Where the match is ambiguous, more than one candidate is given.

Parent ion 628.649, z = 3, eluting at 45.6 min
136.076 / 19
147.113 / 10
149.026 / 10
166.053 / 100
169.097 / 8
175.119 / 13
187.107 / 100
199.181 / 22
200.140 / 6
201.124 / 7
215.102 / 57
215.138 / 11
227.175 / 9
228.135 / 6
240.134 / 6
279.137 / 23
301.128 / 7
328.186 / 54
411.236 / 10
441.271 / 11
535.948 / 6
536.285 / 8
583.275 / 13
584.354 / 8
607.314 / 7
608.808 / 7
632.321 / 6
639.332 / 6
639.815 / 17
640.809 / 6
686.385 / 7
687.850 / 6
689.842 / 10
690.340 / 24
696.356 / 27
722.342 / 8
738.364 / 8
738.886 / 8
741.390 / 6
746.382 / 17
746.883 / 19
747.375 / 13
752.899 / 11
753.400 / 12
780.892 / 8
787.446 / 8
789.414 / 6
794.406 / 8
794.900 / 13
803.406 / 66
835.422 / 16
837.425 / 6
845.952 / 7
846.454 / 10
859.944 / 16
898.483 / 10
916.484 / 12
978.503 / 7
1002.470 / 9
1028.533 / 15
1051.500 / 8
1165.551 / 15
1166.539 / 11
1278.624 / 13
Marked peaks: 166.05 -> y(1) +M[Oxidation]; 279.14 -> y(2) +I; 640.81 -> y(10)(2+); 722.34 -> y(11)(2+) +Y; 835.42 -> y(13)(2+) +LI; 215.10 -> b(2) +DV; 328.19 -> b(3) +L; 441.27 -> b(4) +I; 741.39 -> b(6) +YH; 632.32 -> b(10)(2+); 689.84 -> b(11)(2+) +D; 746.38 -> b(12)(2+) +L; 803.41 -> b(13)(2+) +N; 859.94 -> b(14)(2+) +I; 215.14 -> y(2)-CH4SO; 608.81 -> y(10)-CH4SO(2+); 690.34 -> y(11)-CH4SO(2+); 794.41 -> b(13)-H2O(2+); 187.11 -> a(2); 607.31 -> p-CH4SO(3+); 199.18 -> internal-LI-CO; 200.14 -> internal-LN-CO; 227.18 -> internal-LI; 228.14 -> internal-LN; 301.13 -> internal-YH; 136.08 -> imm. Y; 746.88 -> b(12)(2+) 13C
Putative peptide: DVLIYHKQEHDLNIM[Oxidation] (near certain, 99%)
Modified residues: oxidation on M15
Elemental formula: C83H130N22O26S
Explained intensity: 63%
Bond coverage: 10 of 14
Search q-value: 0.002
Measured neutral mass: 1882.925 Da
Cleavage: one end was not made by the enzyme
Residues the ladder does not order: D1-V2, K7-H10

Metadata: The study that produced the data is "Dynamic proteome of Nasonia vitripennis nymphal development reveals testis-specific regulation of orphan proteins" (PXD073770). The sample under study is from Nasonia vitripennis. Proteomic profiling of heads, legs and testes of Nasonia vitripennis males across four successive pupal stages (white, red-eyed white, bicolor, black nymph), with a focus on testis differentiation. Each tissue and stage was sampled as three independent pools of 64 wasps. The digesting enzyme was trypsin. Instrument = Q Exactive HF.